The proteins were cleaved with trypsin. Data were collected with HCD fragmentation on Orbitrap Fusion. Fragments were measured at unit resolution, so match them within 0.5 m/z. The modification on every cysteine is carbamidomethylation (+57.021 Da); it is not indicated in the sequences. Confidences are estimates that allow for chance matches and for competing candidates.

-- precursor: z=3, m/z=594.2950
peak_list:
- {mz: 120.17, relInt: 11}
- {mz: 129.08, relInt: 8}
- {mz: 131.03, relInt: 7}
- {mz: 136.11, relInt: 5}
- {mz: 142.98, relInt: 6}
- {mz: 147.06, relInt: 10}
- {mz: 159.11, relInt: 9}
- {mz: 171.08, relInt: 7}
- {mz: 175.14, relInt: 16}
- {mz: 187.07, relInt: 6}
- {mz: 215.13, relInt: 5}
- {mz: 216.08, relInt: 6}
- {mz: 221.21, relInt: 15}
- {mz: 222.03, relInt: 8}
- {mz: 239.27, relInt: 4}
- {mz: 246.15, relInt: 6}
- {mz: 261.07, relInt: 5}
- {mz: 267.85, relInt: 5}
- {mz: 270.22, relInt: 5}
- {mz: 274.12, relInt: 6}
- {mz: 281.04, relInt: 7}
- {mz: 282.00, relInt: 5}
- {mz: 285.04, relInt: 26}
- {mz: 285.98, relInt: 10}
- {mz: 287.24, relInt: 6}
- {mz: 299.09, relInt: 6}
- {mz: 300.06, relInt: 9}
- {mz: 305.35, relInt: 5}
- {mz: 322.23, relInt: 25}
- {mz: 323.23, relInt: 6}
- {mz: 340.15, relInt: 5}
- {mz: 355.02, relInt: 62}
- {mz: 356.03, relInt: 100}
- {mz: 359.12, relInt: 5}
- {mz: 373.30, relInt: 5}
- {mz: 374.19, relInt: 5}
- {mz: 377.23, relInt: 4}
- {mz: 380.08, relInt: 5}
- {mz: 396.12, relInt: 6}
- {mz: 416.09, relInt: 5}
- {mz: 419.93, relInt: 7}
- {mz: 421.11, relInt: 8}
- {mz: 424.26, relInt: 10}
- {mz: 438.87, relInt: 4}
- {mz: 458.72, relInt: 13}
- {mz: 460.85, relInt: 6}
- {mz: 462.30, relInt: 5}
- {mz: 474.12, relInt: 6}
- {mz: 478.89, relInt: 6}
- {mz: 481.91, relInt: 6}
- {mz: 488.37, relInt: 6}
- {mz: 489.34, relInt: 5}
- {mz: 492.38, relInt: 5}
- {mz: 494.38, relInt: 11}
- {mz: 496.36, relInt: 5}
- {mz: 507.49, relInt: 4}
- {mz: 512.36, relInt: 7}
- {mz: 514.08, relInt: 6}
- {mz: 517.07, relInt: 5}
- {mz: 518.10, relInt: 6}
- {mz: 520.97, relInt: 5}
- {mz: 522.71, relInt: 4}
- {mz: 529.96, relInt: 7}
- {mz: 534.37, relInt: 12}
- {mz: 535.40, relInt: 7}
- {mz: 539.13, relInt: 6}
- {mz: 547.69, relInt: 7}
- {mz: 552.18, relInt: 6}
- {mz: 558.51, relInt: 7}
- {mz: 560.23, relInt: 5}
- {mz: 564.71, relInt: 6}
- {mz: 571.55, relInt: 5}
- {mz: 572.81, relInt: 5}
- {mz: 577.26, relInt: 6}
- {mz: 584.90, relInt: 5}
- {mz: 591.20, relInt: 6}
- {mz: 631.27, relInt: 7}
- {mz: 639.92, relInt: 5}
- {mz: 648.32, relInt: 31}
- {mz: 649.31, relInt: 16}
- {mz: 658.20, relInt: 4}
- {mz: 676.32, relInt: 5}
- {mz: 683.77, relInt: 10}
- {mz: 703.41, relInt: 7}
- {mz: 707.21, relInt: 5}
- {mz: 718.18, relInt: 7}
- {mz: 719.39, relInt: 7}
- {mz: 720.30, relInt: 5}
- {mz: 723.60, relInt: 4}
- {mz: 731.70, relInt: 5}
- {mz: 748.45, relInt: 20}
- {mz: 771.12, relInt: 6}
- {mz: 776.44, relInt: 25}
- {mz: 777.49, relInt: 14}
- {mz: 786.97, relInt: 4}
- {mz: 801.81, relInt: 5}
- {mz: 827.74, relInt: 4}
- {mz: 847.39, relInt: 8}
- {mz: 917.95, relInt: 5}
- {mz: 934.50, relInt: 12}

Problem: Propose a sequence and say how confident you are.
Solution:
1. CLFLDVVSAGAGGPDFR (0.99)

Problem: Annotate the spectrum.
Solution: y6 = 648.32; y2 = 322.23; y8 = 776.44; b6 = 748.45; y1 = 175.14; y8 isotope = 777.49; y10-H2O 2+ or b8-H2O 2+ = 458.72; y10 or b8 = 934.50; y4 or b4 = 534.37; immonium F = 120.17; b9-H2O 2+ = 494.38; y9 2+ = 424.26; y7 = 719.39; b2 = 274.12; a2 = 246.15

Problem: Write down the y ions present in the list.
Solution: y1, y2, y6, y7, y8 and y9.